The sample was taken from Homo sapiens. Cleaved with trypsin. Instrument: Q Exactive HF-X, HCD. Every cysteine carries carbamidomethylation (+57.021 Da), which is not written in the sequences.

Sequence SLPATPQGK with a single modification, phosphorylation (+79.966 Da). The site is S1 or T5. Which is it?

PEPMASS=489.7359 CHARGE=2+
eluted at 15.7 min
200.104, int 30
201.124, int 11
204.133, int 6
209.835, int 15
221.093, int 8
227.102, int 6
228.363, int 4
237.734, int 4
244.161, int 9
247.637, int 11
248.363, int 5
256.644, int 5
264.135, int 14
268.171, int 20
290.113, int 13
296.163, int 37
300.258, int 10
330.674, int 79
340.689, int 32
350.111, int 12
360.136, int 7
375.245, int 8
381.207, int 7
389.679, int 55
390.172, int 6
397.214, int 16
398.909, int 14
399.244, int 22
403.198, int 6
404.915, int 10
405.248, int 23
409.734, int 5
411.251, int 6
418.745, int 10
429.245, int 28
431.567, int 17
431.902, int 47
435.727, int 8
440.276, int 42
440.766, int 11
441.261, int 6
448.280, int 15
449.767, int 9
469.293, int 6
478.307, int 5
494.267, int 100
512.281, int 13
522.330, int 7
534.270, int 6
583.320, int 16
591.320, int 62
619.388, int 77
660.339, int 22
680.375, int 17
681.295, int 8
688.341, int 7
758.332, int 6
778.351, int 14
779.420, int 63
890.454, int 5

What is seen for b2 at 201.124, y7^2+ at 389.679 and y7 at 778.351 fits T5 and does not fit S1. The answer is T5, corresponding to SLPAT(ph)PQGK.

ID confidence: 99%
Matched peaks: [(204.133, "y2"), (429.245, "y4"), (681.295, "y6"), (778.351, "y7"), (389.679, "y7^2+"), (201.124, "b2"), (512.281, "y5-98"), (256.644, "y5-98^2+"), (583.320, "y6-98"), (680.375, "y7-98"), (340.689, "y7-98^2+")]